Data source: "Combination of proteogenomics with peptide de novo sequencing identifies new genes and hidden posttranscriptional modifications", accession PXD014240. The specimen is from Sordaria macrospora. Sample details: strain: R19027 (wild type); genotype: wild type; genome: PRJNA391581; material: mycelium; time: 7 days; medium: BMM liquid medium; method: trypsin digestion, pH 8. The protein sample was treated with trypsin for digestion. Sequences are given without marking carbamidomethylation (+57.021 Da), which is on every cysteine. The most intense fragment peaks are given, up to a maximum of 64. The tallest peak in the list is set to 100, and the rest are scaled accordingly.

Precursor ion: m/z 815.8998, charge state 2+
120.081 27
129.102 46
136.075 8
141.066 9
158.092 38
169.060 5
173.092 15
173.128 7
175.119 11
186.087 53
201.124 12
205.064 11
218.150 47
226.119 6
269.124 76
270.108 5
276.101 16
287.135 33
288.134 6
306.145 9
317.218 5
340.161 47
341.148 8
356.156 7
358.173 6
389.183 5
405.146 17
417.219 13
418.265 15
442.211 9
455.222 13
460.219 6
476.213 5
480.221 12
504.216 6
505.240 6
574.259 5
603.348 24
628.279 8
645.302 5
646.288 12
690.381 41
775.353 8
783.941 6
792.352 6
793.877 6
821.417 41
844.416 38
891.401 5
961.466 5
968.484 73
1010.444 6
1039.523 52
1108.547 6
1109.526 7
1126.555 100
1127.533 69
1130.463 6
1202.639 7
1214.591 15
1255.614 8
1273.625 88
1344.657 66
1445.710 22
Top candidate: NATAFSAFMSGQTVKA (firm)
Mods: none; Monoisotopic mass: 1629.7821 Da; Precursor mass error: +1.8 ppm; Matched intensity: 73%; Protein: Altered inheritance of mitochondria protein 24, mitochondrial (SMACR_08357, A0A8S8ZPK5); Organism: Sordaria macrospora; Residues whose order the peaks leave open: N1-A2, G11-Q12, K15-A16
Identified fragments:
- 218.150: y2+
- 317.218: y3+
- 418.265: y4+
- 603.348: y6+
- 690.381: y7+
- 821.417: y8+
- 968.484: y9+
- 1039.523: y10+
- 1126.555: y11+
- 1273.625: y12+
- 1344.657: y13+
- 1445.710: y14+
- 186.087: b2+
- 287.135: b3+
- 358.173: b4+
- 505.240: b5+
- 201.124: y2-NH3+
- 1108.547: y11-H2O+
- 1109.526: y11-NH3+
- 1255.614: y12-H2O+
- 169.060: b2-NH3+
- 269.124: b3-H2O+
- 270.108: b3-NH3+
- 340.161: b4-H2O+
- 341.148: b4-NH3+
- 574.259: b6-H2O+
- 645.302: b7-H2O+
- 646.288: b7-NH3+
- 1010.444: b10-H2O+
- 158.092: a2+
- 173.092: internal-AT
- 276.101: internal-MSG
- 288.134: internal-AFS-H2O
- 306.145: internal-AFS
- 120.081: Imm-F